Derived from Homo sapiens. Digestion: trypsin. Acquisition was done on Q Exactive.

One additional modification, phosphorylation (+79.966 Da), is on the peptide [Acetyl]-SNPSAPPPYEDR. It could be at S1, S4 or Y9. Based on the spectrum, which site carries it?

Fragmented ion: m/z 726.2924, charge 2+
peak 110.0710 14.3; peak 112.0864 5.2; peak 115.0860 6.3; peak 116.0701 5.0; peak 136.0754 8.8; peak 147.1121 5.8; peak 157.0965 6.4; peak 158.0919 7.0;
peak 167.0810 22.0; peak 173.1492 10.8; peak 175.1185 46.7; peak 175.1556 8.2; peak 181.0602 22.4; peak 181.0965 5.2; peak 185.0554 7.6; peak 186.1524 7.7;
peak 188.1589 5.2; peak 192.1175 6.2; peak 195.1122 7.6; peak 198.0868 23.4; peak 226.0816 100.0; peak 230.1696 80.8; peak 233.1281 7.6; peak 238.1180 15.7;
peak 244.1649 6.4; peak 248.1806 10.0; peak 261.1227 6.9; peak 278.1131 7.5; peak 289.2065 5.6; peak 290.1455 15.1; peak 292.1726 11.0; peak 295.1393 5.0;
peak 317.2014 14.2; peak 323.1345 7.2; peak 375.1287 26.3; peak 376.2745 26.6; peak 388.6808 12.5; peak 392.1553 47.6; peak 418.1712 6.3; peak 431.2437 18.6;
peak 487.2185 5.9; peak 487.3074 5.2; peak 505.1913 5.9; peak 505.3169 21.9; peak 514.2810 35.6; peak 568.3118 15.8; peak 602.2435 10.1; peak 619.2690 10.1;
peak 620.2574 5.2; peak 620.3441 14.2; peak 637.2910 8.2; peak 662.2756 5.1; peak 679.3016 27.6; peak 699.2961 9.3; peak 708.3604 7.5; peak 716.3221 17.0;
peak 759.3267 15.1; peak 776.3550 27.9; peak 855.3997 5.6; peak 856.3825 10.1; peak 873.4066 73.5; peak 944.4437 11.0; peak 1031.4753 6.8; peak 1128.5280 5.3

Take y9 at 1031.4753 and y10 at 1128.5280: this evidence fits S1 and not S4. S1 fits y5 at 679.3016, y6 at 776.3550 and y7 at 873.4066; the alternative, Y9, fails to. The residue carrying it is S1: [Acetyl]-S[Phospho]NPSAPPPYEDR.

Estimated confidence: 99%
Labelled peaks:
ion	m/z
y1	175.1185
y2	290.1455
y5	679.3016
y6	776.3550
y6++	388.6808
y7	873.4066
y8	944.4437
y9	1031.4753
y10	1128.5280
y1-NH3	158.0919
y5-NH3	662.2756
y6-NH3	759.3267
y7-H2O	855.3997
y7-NH3	856.3825
b2-H3PO4	226.0816
b3-H3PO4	323.1345
int. PPYE	487.2185
int. PYED	505.1913
int. PPYED	602.2435
int. PPPYED	699.2961
imm R-NH3	112.0864
imm Y	136.0754